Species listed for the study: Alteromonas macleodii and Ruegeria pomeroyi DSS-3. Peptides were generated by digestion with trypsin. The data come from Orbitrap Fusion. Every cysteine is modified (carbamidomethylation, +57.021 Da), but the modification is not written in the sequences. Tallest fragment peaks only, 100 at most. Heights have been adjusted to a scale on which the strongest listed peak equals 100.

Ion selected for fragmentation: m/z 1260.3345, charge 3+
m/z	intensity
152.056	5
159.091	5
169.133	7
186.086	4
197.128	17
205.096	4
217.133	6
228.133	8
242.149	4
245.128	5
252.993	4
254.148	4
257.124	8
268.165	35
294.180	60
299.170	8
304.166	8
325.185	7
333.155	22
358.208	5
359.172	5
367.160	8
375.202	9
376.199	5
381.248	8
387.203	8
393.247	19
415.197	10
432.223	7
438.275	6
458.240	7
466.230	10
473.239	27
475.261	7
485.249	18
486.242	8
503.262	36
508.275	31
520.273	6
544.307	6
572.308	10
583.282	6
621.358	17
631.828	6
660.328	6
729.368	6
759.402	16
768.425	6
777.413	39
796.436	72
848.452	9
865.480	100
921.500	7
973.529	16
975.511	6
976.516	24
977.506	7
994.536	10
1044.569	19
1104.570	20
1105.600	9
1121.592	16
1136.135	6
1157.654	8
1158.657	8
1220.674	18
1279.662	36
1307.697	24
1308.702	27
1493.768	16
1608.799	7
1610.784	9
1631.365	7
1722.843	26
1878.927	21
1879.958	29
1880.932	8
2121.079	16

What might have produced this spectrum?
QGFVAPPVPEGTVPVAIGLAGVNDWSVQQPFLDVFK (very strong, 99%)

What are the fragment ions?
- imm(W), 159.091
- b2, 186.086
- y3++, 197.128
- int. GF, 205.096
- int. PF-CO, 217.133
- int. VQ, 228.133
- int. AIG, 242.149
- int. PF, 245.128
- int. QQ, 257.124
- int. VAP, 268.165
- y2, 294.180
- int. GLAG, 299.170
- int. GFV, 304.166
- b3, 333.155
- int. PFL, 358.208
- int. GFVA, 375.202
- y6-NH3++, 376.199
- int. PVAI, 381.248
- y3, 393.247
- b4-NH3, 415.197
- b4, 432.223
- int. PFLD, 473.239
- b5-H2O, 485.249
- b5, 503.262
- y4, 508.275
- int. PPVPE, 520.273
- int. PFLDV, 572.308
- b6-NH3, 583.282
- y5, 621.358
- y6, 768.425
- b8, 796.436
- y7-NH3, 848.452
- y7, 865.480
- y8-NH3, 976.516
- y9-NH3, 1104.570
- y9, 1121.592
- y10, 1220.674
- b13, 1279.662
- y11, 1307.697
- y11 isotope, 1308.702
- y12, 1493.768
- y13, 1608.799
- y14, 1722.843
- y16, 1878.927

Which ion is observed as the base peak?
m/z 865.480 is due to y7, that is, the last 7 residues (PFLDVFK), charge 1+.

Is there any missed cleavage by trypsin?
No.

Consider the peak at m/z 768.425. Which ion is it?
m/z 768.425 is assigned as y6, that is, the last 6 residues (FLDVFK), charge 1+.

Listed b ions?
b2, b3, b4, b5, b8 and b13.